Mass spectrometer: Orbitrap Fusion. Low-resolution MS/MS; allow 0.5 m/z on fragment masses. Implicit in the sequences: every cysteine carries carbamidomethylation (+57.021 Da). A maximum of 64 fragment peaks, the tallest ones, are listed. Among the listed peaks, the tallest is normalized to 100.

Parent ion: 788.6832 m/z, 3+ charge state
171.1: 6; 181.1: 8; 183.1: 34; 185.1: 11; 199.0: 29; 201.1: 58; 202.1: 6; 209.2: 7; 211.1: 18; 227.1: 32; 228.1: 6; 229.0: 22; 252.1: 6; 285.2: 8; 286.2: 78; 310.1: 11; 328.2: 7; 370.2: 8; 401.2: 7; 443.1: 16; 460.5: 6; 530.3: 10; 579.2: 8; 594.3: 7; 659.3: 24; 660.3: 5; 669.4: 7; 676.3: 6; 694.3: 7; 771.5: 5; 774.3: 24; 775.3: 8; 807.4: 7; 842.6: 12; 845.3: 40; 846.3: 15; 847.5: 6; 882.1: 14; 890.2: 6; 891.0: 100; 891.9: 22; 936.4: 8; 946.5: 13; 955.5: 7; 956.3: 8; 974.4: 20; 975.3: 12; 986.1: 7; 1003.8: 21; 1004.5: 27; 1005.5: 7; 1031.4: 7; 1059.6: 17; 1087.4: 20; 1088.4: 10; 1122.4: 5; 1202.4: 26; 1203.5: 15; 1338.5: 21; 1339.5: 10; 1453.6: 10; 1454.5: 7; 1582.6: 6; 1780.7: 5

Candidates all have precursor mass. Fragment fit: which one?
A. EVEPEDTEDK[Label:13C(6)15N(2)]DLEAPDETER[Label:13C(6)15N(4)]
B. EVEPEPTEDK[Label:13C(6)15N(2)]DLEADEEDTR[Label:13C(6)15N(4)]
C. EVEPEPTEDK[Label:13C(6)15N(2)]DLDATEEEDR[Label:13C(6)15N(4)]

The peptide is EVEPEPTEDK[Label:13C(6)15N(2)]DLEADEEDTR[Label:13C(6)15N(4)] (B). Match counts for b and y ions: 9 for A, 21 for B and 14 for C.

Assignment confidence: 0.99
Marked peaks: 891.0 = y15++ | 286.2 = y2 | 201.1 = a2 | 845.3 = y7 | 1202.4 = y10 | 774.3 = y6 | 659.3 = y5 | 229.0 = b2 | 1003.8 = y17++ | 1338.5 = y11 | 974.4 = y8 | 1087.4 = y9 | 211.1 = b2-H2O | 1059.6 = y18-H2O++ | 846.3 = y7 M+1 | 1203.5 = y10 M+1 | 946.5 = y16-H2O++ | 842.6 = y14++ | 975.3 = y8 M+1 | 185.1 = y1 | 530.3 = y4 | 1339.5 = y11 M+1 | 1088.4 = y9 M+1 | 1453.6 = y12 | 775.3 = y6 M+1 | 956.3 = y8-H2O | 1454.5 = y12 M+1 | 955.5 = y16++ | 594.3 = y15+++ | 401.2 = y3 | 1582.6 = y13 | 660.3 = y5 M+1 | 1780.7 = y15